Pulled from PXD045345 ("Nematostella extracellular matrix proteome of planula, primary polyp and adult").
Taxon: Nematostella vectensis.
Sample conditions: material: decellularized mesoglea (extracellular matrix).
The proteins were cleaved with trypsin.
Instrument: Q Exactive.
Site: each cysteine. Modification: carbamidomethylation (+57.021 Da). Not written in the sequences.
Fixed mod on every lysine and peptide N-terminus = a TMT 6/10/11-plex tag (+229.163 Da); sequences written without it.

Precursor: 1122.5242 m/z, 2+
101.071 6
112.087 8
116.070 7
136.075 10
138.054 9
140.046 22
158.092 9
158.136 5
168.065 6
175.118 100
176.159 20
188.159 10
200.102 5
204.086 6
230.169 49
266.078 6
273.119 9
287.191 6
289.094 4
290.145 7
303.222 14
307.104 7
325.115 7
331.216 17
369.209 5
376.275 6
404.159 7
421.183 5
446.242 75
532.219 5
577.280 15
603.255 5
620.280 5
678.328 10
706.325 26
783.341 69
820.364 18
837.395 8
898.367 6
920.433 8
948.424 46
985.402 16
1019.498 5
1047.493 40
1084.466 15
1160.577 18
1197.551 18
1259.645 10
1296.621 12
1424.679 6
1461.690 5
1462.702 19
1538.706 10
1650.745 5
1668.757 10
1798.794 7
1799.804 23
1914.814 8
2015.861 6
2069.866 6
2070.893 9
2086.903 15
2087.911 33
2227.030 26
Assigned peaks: 175.12 -> y1; 290.15 -> y2; 421.18 -> y3; 620.28 -> y5; 783.34 -> y6; 898.37 -> y7; 985.40 -> y8; 1084.47 -> y9; 1197.55 -> y10; 1296.62 -> y11; 1424.68 -> y12; 1538.71 -> y13; 1798.79 -> y15; 331.22 -> b1; 446.24 -> b2; 577.28 -> b3; 706.33 -> b4; 820.36 -> b5; 948.42 -> b6; 1047.49 -> b7; 1160.58 -> b8; 1259.65 -> b9; 1461.69 -> b11; 158.09 -> y1-NH3; 273.12 -> y2-NH3; 404.16 -> y3-NH3; 532.22 -> y4-NH3; 603.26 -> y5-NH3; 1650.75 -> y14-NH3; 303.22 -> a1; 678.33 -> a4; 920.43 -> a6; 1019.50 -> a7; 200.10 -> int. AQ; 101.07 -> imm Q; 112.09 -> imm R-NH3; 136.08 -> imm Y; 230.17 -> whole tag
Match: TDMENQVIVSDYAQMDR (0.99)
PTMs: only the fixed ones
Molecular formula: C90[13C]4H151N24[15N]O34S2
Explained intensity: 71%
Backbone bonds with an ion: 15 of 16
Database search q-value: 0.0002
Protein: T-complex protein 1 subunit delta (NEMVEDRAFT_v1g176357, A7T288)
Precursor neutral mass: 2243.034 Da
Order not fixed by the main ion series: A13-Q14